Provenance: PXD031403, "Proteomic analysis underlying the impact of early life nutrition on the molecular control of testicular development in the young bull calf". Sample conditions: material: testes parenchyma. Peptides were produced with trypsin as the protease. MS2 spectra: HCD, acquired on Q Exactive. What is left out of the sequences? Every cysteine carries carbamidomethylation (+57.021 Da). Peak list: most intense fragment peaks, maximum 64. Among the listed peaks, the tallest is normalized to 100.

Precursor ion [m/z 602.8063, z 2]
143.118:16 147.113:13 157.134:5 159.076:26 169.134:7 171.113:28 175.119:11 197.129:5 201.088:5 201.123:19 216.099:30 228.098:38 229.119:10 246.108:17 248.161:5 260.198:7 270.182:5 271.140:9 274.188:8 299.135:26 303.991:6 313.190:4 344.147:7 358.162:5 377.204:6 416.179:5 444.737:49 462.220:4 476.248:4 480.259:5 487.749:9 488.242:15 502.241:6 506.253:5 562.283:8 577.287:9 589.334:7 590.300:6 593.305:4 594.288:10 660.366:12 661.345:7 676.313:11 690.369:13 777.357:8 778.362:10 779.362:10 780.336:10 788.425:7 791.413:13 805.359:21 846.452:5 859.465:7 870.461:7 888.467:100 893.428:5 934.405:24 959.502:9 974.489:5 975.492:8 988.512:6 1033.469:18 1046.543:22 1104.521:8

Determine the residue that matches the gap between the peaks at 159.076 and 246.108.
The step is 87.032; serine (S) has residue mass 87.032 and matches it.

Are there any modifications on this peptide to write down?
No, there is none to report.

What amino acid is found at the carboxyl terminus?
Residue: lysine (K).

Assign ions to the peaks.
y1 147.113, y3 377.204, y4 506.253, y5 577.287, y6 690.369, y7 791.413, y8 888.467, y8^2 444.737, y9 959.502, y9^2 480.259, y10 1046.543, b2 159.076, b3 246.108, y4-18 488.242, y8-18 870.461, b3-18 228.098, b4-18 299.135, p-17^2 594.288, internal AE 201.088

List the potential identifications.
SASAPTLAETEK, 0.99
Probably mixed in: VAVEEVDEEGK/2 at m/z 602.29, with b2 171.113, b3 270.182, y4 462.220, y6 676.313, y7 805.359, y8 934.405, y9 1033.469